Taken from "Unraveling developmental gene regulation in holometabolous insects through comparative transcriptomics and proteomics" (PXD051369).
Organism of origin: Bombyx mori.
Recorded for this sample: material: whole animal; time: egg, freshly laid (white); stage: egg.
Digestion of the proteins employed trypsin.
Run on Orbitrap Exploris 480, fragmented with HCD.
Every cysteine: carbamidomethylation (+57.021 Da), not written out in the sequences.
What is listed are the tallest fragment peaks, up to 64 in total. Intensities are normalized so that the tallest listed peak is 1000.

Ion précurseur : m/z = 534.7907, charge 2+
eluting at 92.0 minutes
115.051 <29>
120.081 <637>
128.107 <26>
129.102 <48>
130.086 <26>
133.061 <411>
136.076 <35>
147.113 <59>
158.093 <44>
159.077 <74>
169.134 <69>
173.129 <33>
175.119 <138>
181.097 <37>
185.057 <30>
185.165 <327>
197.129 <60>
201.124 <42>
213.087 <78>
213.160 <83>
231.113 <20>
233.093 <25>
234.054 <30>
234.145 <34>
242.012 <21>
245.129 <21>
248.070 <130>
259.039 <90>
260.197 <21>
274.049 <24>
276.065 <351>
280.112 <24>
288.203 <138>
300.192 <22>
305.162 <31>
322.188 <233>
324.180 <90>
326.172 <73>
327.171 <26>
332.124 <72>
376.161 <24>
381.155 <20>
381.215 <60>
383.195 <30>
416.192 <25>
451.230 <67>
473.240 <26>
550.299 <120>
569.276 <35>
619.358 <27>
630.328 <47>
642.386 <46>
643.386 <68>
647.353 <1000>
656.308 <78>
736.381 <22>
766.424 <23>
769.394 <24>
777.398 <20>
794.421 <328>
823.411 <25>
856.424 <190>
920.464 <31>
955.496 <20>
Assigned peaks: [(147.113, "y(1)"), (234.145, "y(2)"), (381.215, "y(3)"), (569.276, "y(5)"), (656.308, "y(6)"), (769.394, "y(7)"), (856.424, "y(8)"), (955.496, "y(9)"), (213.160, "b(2)"), (300.192, "b(3)"), (129.102, "y(1)-H2O"), (130.086, "y(1)-NH3"), (185.165, "a(2)"), (120.081, "immonium F")]
Proposed peptide: LVSLSGMFSK (0.99)
Calculated monoisotopic mass: 1067.5685 Da
Share of listed intensity explained: 27%
Backbone bonds with an ion: 8 of 9
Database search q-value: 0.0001
Source protein: Immunoglobulin-binding protein 1 (101741766, A0A8R1WH03)
Residues: 58-67
Protein's organism: Bombyx mori
Measured neutral mass: 1067.567 Da
Order not shown by the fragments: G6-M7
Further peaks fit a co-eluting peptide: DCFPVEFR [z=2] - y(1) 175.119, b(2) 276.065, y(2) 322.188, y(3) 451.230, y(4) 550.299, y(5) 647.353, y(6) 794.421